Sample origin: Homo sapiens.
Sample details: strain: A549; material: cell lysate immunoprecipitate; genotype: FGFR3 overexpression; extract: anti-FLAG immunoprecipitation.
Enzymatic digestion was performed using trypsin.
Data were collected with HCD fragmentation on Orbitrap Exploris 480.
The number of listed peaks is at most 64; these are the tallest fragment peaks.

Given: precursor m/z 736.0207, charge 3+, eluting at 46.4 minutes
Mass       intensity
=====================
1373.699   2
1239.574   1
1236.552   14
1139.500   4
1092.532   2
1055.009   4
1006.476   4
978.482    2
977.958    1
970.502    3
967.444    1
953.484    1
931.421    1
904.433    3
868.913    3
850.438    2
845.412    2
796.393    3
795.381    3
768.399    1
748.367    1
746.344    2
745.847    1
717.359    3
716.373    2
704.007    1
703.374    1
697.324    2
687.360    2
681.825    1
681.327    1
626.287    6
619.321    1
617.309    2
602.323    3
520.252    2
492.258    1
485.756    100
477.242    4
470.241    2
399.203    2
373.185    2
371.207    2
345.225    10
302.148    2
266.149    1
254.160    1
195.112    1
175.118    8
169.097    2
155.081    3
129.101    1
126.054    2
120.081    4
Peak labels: 175.118 = y1 | 345.225 = y3 | 266.149 = y5²⁺ | 602.323 = y6 | 717.359 = y7 | 970.502 = y9 | 485.756 = y9²⁺ | 681.327 = y12²⁺ | 745.847 = y13²⁺ | 795.381 = y14²⁺ | 868.913 = y15²⁺ | 904.433 = y16²⁺ | 977.958 = y17²⁺ | 1006.476 = y18²⁺ | 1055.009 = y19²⁺ | 195.112 = b2 | 399.203 = b4 | 470.241 = b5 | 617.309 = b6 | 716.373 = b7 | 845.412 = b8 | 1236.552 = b11 | 931.421 = b17²⁺ | 953.484 = y9-NH3 | 477.242 = y9-NH3²⁺ | 371.207 = a4 | 155.081 = internal-PG | 254.160 = internal-PR | 302.148 = internal-PGF | 373.185 = internal-PGFA | 520.252 = internal-PGFAF | 619.321 = internal-PGFAFV | 626.287 = internal-PRDAAD | 120.081 = immonium F | 681.825 = y12²⁺ M+1 | 746.344 = y13²⁺ M+1
Hits:
1. PPGFAFVEFEDPRDAADAVR: 0.99
Modifications: none; Theoretical neutral mass: 2205.0491 Da; Bond coverage: 14 of 19; From protein: Serine/arginine-rich splicing factor 3 (SRSF3, P84103); Organism: Homo sapiens; Precursor neutral mass: 2205.040 Da; Specificity: one end was not made by the enzyme; Order taken from the database: F9-D11, P12-R13, A16-D17, A18-V19